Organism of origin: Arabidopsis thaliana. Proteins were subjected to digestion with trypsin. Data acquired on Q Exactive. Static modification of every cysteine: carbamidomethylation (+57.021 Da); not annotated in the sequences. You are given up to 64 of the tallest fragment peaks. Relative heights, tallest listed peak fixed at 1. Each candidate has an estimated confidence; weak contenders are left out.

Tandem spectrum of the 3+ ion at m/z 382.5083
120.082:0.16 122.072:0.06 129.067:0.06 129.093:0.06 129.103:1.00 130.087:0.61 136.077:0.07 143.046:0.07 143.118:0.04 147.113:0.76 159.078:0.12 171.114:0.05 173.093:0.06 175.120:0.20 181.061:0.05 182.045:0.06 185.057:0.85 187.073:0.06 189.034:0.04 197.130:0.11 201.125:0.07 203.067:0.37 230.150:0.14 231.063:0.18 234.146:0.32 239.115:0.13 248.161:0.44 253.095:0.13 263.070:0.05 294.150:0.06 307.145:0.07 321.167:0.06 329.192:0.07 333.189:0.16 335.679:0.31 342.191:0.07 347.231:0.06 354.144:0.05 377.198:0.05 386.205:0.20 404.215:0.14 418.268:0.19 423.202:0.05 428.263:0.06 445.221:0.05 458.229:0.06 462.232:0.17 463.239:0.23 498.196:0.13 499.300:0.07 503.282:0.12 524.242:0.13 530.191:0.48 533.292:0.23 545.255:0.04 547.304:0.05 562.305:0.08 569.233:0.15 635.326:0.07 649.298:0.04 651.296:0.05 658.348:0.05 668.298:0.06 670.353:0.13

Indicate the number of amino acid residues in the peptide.
It has 11 residues.

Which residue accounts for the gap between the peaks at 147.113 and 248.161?
The gap comes to 101.048. The residue that fits is threonine (T), residue mass 101.048.

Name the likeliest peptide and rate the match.
DDGSTHDAVTK
Certainty: near certain

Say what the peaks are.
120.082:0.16 [?] 122.072:0.06 [?] 129.067:0.06 [?] 129.093:0.06 [?] 129.103:1.00 [y(1)-H2O] 130.087:0.61 [y(1)-NH3] 136.077:0.07 [?] 143.046:0.07 [?] 143.118:0.04 [?] 147.113:0.76 [y(1)] 159.078:0.12 [?] 171.114:0.05 [?] 173.093:0.06 [?] 175.120:0.20 [?] 181.061:0.05 [?] 182.045:0.06 [?] 185.057:0.85 [?] 187.073:0.06 [?] 189.034:0.04 [?] 197.130:0.11 [?] 201.125:0.07 [y(4)-NH3 2+] 203.067:0.37 [a(2)] 230.150:0.14 [y(2)-H2O] 231.063:0.18 [b(2)] 234.146:0.32 [?] 239.115:0.13 [?] 248.161:0.44 [y(2)] 253.095:0.13 [?] 263.070:0.05 [?] 294.150:0.06 [?] 307.145:0.07 [?] 321.167:0.06 [?] 329.192:0.07 [?] 333.189:0.16 [?] 335.679:0.31 [y(6) 2+] 342.191:0.07 [?] 347.231:0.06 [y(3)] 354.144:0.05 [THD internal] 377.198:0.05 [y(7)-H2O 2+] 386.205:0.20 [y(7) 2+] 404.215:0.14 [?] 418.268:0.19 [y(4)] 423.202:0.05 [HDAV internal] 428.263:0.06 [?] 445.221:0.05 [?] 458.229:0.06 [y(9) 2+] 462.232:0.17 [?] 463.239:0.23 [?] 498.196:0.13 [?] 499.300:0.07 [?] 503.282:0.12 [?] 524.242:0.13 [?] 530.191:0.48 [?] 533.292:0.23 [y(5)] 545.255:0.04 [?] 547.304:0.05 [?] 562.305:0.08 [?] 569.233:0.15 [?] 635.326:0.07 [?] 649.298:0.04 [?] 651.296:0.05 [?] 658.348:0.05 [?] 668.298:0.06 [?] 670.353:0.13 [y(6)]

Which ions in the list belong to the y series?
y1, y2, y3, y4, y5, y6, y7 and y9.

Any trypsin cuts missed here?
It has none.